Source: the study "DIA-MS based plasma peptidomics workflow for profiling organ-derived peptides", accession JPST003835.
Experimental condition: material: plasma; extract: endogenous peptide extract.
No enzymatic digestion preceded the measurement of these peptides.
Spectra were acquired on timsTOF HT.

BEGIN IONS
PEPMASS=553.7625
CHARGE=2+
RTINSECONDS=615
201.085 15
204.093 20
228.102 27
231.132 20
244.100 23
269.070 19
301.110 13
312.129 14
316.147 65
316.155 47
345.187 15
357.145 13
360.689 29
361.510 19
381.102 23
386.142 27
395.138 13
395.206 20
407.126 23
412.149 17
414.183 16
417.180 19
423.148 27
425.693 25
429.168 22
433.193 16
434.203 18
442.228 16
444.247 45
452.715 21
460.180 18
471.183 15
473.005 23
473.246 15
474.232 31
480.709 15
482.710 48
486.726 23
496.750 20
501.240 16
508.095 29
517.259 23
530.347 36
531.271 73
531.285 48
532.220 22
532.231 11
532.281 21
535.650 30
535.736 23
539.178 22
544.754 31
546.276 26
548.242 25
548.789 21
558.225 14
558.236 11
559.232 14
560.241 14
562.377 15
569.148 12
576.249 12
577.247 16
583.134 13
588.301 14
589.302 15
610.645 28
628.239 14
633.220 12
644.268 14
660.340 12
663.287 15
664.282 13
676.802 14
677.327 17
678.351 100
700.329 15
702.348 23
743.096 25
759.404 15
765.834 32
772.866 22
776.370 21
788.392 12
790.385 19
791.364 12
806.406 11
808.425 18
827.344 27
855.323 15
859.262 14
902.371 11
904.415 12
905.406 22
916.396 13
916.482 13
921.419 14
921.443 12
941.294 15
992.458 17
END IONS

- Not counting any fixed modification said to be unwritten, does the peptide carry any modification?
  No, nothing to report.

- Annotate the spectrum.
  316.147 y3 +PEA; 444.247 y4 +K; 531.271 y5 +S; 678.351 y6 +F; 806.406 y7 +Q; 921.443 y8 +D; 992.458 y9 +A; 301.110 b4; 429.168 b5 +Q; 576.249 b6 +F; 791.364 b8 +SK; 201.085 y2-18; 660.340 y6-18; 788.392 y7-18; 904.415 y8-17; 452.715 y8-17^2+; 412.149 b5-17; 558.236 b6-18; 548.242 a6; 544.754 p-18^2+; 442.228 internal SKPE

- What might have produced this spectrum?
  * GGADQFSKPEA (99%)